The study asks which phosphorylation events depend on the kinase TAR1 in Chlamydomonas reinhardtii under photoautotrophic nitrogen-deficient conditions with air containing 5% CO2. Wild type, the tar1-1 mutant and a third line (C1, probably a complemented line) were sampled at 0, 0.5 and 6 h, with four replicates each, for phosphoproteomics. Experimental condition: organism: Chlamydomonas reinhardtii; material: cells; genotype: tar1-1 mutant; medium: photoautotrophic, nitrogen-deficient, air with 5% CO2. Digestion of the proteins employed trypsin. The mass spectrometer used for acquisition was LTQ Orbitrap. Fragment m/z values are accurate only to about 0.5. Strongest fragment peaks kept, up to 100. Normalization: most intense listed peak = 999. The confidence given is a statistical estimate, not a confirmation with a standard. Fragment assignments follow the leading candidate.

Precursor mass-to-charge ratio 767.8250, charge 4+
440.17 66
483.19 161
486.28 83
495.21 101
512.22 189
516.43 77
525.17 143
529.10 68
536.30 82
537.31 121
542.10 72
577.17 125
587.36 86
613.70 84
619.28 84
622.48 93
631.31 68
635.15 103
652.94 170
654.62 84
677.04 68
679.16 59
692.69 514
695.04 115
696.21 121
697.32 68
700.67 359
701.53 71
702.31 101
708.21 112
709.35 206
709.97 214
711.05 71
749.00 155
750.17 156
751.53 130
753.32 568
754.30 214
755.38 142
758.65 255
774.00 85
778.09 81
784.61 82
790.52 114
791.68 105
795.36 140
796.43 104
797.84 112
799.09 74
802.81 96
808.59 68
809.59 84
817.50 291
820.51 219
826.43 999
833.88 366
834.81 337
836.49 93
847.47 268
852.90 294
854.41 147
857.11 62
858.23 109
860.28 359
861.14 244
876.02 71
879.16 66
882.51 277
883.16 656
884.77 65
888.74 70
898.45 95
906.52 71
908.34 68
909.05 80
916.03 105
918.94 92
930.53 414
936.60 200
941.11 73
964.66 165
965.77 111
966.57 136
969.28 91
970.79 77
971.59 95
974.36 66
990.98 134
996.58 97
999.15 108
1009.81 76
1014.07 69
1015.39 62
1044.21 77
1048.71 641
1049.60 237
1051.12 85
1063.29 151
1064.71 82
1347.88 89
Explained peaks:
ion	m/z
y5	619.28
y14(2+)	797.84
y15(2+) +G	826.43
y16(2+) +L	883.16
y18(2+) +SE	990.98
y19(2+) +M(ox)	1064.71
b5	512.22
b14(2+)	709.35
y4-H2O	486.28
y14-H3PO4(2+)	749.00
y16-H3PO4(2+)	833.88
y19-H3PO4(2+)	1015.39
y20-H3PO4(2+)	1051.12
b5-NH3	495.21
First choice: GVNQLSTGIAM(ox)SELGGHGPDDS(ph)DDDEISR, 65% / GVNQLSTGIAM(ox)SELGGHGPDDSDDDEIS(ph)R, 30%